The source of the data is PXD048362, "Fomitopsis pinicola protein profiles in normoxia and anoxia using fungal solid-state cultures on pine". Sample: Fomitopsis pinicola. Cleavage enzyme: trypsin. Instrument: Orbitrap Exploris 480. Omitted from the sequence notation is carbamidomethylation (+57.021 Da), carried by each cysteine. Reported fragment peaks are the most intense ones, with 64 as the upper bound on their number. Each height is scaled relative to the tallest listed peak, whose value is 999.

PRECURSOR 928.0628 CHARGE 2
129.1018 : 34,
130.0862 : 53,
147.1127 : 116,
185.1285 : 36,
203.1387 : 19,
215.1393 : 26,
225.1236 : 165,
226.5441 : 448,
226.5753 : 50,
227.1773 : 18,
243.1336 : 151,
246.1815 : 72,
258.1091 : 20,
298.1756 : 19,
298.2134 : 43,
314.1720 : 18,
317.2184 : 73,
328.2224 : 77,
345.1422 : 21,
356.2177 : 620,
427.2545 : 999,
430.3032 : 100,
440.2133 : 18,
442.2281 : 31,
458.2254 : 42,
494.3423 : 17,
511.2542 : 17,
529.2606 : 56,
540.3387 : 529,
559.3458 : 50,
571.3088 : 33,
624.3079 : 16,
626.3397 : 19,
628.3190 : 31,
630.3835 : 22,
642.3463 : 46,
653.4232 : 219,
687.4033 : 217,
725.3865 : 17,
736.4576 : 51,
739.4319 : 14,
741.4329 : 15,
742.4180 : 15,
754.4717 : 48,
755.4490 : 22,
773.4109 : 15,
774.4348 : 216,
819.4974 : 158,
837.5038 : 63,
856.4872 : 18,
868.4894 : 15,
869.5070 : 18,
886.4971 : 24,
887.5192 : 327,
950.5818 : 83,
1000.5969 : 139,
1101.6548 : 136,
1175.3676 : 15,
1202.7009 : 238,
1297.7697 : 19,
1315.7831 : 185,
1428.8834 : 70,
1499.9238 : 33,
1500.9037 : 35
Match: (ac)-SIIAILTTIISGAELAVK - confident
Mods: acetylation on the N-terminus; Molecular formula: C85H151N19O26; Theoretical neutral mass: 1854.1078 Da; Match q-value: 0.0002; Observed mass: 1854.111 Da; Order not fixed by the main ion series: S1-I2
Ions assigned:
129.1018 : 34 = y1-H2O,
130.0862 : 53 = y1-NH3,
147.1127 : 116 = y1,
185.1285 : 36 = int IA,
203.1387 : 19 = ?,
215.1393 : 26 = a2,
225.1236 : 165 = b2-H2O,
226.5441 : 448 = ?,
226.5753 : 50 = ?,
227.1773 : 18 = int II,
243.1336 : 151 = b2,
246.1815 : 72 = y2,
258.1091 : 20 = int GAE,
298.1756 : 19 = ?,
298.2134 : 43 = int IIA,
314.1720 : 18 = int AEL,
317.2184 : 73 = y3,
328.2224 : 77 = a3,
345.1422 : 21 = int SGAE,
356.2177 : 620 = b3,
427.2545 : 999 = b4,
430.3032 : 100 = y4,
440.2133 : 18 = ?,
442.2281 : 31 = ?,
458.2254 : 42 = ?,
494.3423 : 17 = ?,
511.2542 : 17 = ?,
529.2606 : 56 = ?,
540.3387 : 529 = b5,
559.3458 : 50 = y5,
571.3088 : 33 = ?,
624.3079 : 16 = ?,
626.3397 : 19 = ?,
628.3190 : 31 = ?,
630.3835 : 22 = y6,
642.3463 : 46 = ?,
653.4232 : 219 = b6,
687.4033 : 217 = y7,
725.3865 : 17 = ?,
736.4576 : 51 = b7-H2O,
739.4319 : 14 = ?,
741.4329 : 15 = ?,
742.4180 : 15 = ?,
754.4717 : 48 = b7,
755.4490 : 22 = ?,
773.4109 : 15 = ?,
774.4348 : 216 = y8,
819.4974 : 158 = ?,
837.5038 : 63 = b8-H2O,
856.4872 : 18 = ?,
868.4894 : 15 = ?,
869.5070 : 18 = y9-H2O,
886.4971 : 24 = ?,
887.5192 : 327 = y9,
950.5818 : 83 = ?,
1000.5969 : 139 = y10,
1101.6548 : 136 = y11,
1175.3676 : 15 = ?,
1202.7009 : 238 = y12,
1297.7697 : 19 = y13-H2O,
1315.7831 : 185 = y13,
1428.8834 : 70 = ?,
1499.9238 : 33 = ?,
1500.9037 : 35 = ?